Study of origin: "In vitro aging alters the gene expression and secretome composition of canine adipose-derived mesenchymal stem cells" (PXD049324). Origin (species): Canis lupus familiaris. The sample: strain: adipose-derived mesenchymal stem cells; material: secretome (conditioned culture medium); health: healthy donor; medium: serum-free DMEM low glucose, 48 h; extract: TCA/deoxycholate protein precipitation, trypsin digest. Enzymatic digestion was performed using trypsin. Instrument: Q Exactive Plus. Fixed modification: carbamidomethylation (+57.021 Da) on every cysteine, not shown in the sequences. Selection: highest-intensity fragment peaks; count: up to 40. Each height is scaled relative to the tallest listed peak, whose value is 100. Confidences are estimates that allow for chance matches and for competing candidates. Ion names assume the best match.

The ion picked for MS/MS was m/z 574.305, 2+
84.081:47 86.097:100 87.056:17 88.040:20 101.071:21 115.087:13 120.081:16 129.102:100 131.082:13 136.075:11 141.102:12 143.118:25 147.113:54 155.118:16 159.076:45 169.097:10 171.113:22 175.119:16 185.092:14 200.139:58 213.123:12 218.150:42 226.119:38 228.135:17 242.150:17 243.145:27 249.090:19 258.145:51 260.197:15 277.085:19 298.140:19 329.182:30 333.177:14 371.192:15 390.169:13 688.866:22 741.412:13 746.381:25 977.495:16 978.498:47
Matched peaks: imm. K-NH3 (84.081), imm. L/I (86.097), imm. Q (101.071), y1-H2O (129.102), y1 (147.113), a2 (249.090), y2 (260.197), b2 (277.085), internal EIQ (371.192), b3 (390.169), y6-NH3 (741.412)
Assignment: M[Oxidation]EIQEIQLK
Reliability: 50%
Runners-up: M[Oxidation]ELQEIQLK (50%)
Leucine and isoleucine cannot be told apart here.
Precursor neutral mass: 1146.595 Da